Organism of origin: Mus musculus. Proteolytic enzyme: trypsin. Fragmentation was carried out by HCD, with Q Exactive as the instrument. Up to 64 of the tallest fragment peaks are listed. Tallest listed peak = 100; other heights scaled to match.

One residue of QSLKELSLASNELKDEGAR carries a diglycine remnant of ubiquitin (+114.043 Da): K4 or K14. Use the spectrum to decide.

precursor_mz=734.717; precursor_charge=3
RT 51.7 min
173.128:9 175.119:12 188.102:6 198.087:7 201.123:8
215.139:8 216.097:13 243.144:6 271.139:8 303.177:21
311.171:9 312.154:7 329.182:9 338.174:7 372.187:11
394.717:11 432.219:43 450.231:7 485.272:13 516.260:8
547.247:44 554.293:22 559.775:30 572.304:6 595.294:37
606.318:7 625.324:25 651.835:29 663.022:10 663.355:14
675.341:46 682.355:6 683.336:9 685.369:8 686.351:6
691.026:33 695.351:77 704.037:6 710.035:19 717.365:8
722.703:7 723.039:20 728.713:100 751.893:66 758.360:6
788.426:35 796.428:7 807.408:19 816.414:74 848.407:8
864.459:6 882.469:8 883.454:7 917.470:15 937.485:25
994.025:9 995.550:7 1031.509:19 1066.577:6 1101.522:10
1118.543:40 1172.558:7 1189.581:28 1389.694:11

y13(2+) at 695.351, y14(2+) at 751.893 and y15(2+) at 816.414 can be explained by K4 but not by K14. K4 carries the modification: QSLK[GG]ELSLASNELKDEGAR.

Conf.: 0.99
Marked peaks:
173.128 → int SL-28
175.119 → y1
188.102 → a2
198.087 → b2-18
201.123 → int SL
216.097 → b2
303.177 → y3
311.171 → b3-18
312.154 → b3-17
329.182 → b3
338.174 → y6(2+)
372.187 → int K[GG]E
394.717 → y7(2+)
432.219 → y4
450.231 → y8-18(2+)
485.272 → int LK[GG]E
516.260 → y9(2+)
547.247 → y5
554.293 → b4-17
559.775 → y10(2+)
572.304 → int SLK[GG]E
595.294 → y11(2+)
625.324 → y16(3+)
651.835 → y12(2+)
663.022 → y17(3+)
663.355 → y17(3+) iso1
675.341 → y6
682.355 → b5-18
683.336 → b5-17
686.351 → y13-18(2+)
695.351 → y13(2+)
728.713 → precursor-18(3+)
751.893 → y14(2+)
788.426 → y7
807.408 → y15-18(2+)
816.414 → y15(2+)
882.469 → b7-18
883.454 → b7-17
917.470 → y8
937.485 → y16(2+)
994.025 → y17(2+)
995.550 → b8-18
1031.509 → y9
1101.522 → y10-17
1118.543 → y10
1172.558 → y11-17
1189.581 → y11
1389.694 → y13